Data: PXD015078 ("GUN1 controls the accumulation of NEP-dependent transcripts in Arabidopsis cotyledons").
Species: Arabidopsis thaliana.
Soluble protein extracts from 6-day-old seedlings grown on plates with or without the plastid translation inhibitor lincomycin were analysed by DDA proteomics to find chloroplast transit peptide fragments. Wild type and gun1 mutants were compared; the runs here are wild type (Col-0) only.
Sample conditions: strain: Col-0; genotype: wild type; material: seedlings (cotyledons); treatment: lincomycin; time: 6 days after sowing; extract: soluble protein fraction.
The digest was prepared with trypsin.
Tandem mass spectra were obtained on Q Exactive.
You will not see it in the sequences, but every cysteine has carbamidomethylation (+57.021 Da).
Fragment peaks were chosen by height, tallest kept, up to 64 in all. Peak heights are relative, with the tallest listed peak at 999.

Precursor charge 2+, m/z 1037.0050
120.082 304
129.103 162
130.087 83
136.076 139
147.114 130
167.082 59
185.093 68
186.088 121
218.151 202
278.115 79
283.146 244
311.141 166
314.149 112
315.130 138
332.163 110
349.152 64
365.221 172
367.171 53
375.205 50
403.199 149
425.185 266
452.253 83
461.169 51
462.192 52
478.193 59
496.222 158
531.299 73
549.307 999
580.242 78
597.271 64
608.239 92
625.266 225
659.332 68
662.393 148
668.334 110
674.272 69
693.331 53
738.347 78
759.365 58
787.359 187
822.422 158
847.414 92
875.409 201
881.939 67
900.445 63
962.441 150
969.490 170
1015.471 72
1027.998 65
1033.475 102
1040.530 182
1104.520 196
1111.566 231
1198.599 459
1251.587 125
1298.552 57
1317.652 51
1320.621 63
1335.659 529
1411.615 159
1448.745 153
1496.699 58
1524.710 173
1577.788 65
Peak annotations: 147.114: y1, 218.151: y2, 365.221: y3, 452.253: y4, 549.307: y5, 662.393: y6, 822.422: y7, 969.490: y8, 1040.530: y9, 1111.566: y10, 1198.599: y11, 1335.659: y12, 668.334: y12^2, 1448.745: y13, 1577.788: y14, 881.939: y16^2, 311.141: b2, 425.185: b3, 496.222: b4, 625.266: b5, 738.347: b6, 875.409: b7, 962.441: b8, 1033.475: b9, 1104.520: b10, 1251.587: b11, 1411.615: b12, 1524.710: b13, 129.103: y1-H2O, 130.087: y1-NH3, 531.299: y5-H2O, 1317.652: y12-H2O, 659.332: y12-H2O^2, 608.239: b5-NH3, 1015.471: b9-H2O, 283.146: a2, 597.271: a5, 847.414: a7, 1496.699: a13, 1027.998: parent-H2O^2, 167.082: PS-H2O internal, 185.093: PS internal, 186.088: NA internal, 278.115: YN internal, 315.130: NAE internal, 332.163: PSF internal, 349.152: YNA internal, 403.199: PSFA internal, 478.193: YNAE internal, 120.082: F immonium, 136.076: Y immonium
Best hit: FYNAEIHSAAFCLPSFAK
How sure: secure, 99%
Other contenders: n/a
Theoretical neutral mass: 2071.9826 Da | Mass error: +6.2 ppm | Share of listed intensity explained: 90% | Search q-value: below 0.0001 | Neutral mass: 2071.995 Da